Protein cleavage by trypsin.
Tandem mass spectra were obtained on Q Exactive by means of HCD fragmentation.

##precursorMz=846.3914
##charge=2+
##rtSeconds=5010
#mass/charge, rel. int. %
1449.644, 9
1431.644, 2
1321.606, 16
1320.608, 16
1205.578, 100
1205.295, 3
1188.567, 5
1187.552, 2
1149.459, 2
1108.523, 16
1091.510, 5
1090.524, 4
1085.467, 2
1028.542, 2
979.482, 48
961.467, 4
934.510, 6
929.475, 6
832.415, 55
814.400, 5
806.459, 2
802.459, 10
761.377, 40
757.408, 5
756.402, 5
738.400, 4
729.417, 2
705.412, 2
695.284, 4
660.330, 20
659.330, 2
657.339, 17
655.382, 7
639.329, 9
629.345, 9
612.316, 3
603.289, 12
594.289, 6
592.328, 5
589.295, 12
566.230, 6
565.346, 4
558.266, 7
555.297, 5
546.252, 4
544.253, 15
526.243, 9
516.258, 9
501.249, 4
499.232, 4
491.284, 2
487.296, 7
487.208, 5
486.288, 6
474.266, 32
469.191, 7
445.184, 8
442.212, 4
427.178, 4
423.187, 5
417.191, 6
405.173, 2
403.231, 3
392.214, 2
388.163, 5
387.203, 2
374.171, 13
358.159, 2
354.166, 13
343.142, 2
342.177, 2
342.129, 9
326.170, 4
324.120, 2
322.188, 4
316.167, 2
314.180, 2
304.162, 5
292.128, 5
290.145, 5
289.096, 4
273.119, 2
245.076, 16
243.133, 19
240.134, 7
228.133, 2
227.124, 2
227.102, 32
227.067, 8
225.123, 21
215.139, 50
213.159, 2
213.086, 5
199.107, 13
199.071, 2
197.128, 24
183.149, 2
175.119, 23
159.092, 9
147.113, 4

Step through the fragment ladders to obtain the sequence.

The 2+ precursor ion, m/z 846.3914, has neutral mass 1690.768 Da.

y series | from C-terminus | start H2O + H+ (19.018):
y1 175.119: +156.101 = R
y2 290.145: +115.026 = D
y3 403.231: +113.086 = L/I
y4 474.266: +71.035 = A
y5 589.295: +115.029 = D
y6 660.330: +71.035 = A
y7 761.377: +101.047 = T
y8 832.415: +71.038 = A
y9 979.482: +147.067 = F
y10 1108.523: +129.041 = E
y11 1205.578: +97.055 = P
y12 1320.608: +115.030 = D
y13 1449.644: +129.036 = E
Subtracting the last y ion from MH+: 242.13 = a gap, perhaps E + L/I, or K + N

b ladder, starting at 1.007 for a proton, read from the N-terminus:
b2 243.133: +242.126 = a gap, perhaps E + L/I, or K + N
b4 487.208: +244.075 = a gap, perhaps D + E, or M(+15.99) + P

So far the sequence reads (242.126 Da)EDPEFATADALDR, with masses in place of the unread parts. Each L may be isoleucine.

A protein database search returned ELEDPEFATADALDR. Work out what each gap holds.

Gap 242.126 -> EL (242.127)
Calculated mass 1690.769 Da; observed 1690.768 Da.

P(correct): 99%
Peak annotations: 175.119: y1, 290.145: y2, 403.231: y3, 474.266: y4, 589.295: y5, 660.330: y6, 761.377: y7, 832.415: y8, 979.482: y9, 1108.523: y10, 1205.578: y11, 603.289: y11(2+), 1320.608: y12, 1449.644: y13, 243.133: b2, 487.208: b4, 273.119: y2-17, 814.400: y8-18, 961.467: y9-18, 1090.524: y10-18, 546.252: y10-17(2+), 594.289: y11-18(2+), 1431.644: y13-18, 225.123: b2-18, 354.166: b3-18, 469.191: b4-18, 695.284: b6-18, 1085.467: b10-18, 215.139: a2, 199.107: internal-PE-28, 213.086: internal-DP, 227.067: internal-ED-18, 227.102: internal-PE, 245.076: internal-ED, 324.120: internal-EDP-18, 342.129: internal-EDP, 358.159: internal-LED, 374.171: internal-PEF, 1321.606: y12+i